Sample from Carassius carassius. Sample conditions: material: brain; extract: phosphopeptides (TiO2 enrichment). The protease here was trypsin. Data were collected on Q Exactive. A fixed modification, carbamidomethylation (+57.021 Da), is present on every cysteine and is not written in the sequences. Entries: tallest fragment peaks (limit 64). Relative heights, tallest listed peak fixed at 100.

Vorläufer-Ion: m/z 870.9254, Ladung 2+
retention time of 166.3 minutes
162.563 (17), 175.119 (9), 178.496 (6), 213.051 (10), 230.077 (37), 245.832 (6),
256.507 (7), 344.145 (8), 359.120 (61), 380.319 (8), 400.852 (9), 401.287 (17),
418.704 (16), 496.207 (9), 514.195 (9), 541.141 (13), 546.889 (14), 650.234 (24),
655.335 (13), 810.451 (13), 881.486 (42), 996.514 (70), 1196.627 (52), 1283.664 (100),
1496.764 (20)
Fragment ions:
| m/z | ion |
|---|---|
| 175.12 | y1 +R |
| 401.29 | y3 +LI |
| 810.45 | y6 +FFD |
| 881.49 | y7 +A |
| 996.51 | y8 +D |
| 1196.63 | y10 +SL |
| 1283.66 | y11 +S |
| 230.08 | b2 +ND |
| 359.12 | b3 +E |
| 213.05 | b2-NH3 |
| 344.15 | int(DEV) |
Plausible peptides: {"NDEVSSLDAFFDLIR": "99%"}
Mass error: -0.2 ppm
Intensity explained: 71%
Observed mass: 1739.836 Da